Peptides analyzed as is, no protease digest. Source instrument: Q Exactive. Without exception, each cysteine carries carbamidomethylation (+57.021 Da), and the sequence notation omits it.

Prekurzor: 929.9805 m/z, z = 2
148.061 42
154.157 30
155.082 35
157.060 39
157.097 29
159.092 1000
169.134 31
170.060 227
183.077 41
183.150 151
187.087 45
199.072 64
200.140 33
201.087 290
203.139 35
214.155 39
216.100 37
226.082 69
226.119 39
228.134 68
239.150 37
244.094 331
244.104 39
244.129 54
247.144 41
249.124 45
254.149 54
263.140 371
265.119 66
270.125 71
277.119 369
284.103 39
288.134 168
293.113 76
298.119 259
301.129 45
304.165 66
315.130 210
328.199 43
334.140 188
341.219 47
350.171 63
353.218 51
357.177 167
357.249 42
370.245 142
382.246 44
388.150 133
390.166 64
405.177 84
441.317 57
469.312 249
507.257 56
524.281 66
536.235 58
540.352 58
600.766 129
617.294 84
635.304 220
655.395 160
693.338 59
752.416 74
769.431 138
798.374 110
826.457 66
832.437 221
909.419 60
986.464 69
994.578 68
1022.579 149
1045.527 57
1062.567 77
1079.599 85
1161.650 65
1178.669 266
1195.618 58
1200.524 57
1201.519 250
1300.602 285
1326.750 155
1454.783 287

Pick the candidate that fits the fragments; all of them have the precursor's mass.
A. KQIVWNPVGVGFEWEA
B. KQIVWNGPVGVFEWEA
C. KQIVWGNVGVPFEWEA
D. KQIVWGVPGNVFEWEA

B
How many b and y ions does each candidate match? 8 for A, 10 for B, 7 for C and 7 for D.

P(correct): 0.99
Fragment assignments: immonium W 159.092; y2-H2O 201.087; b2-H2O 239.150; int(GPV) 254.149; int(GVF) 304.165; int(QIV) 341.219; b3-NH3 353.218; b3 370.245; y3 405.177; a4 441.317; b4 469.312; b5 655.395; b6-NH3 752.416; b6 769.431; b7 826.457; a9 994.578; b9 1022.579; b10-NH3 1062.567; b10 1079.599; b11-NH3 1161.650; b11 1178.669; b13 1454.783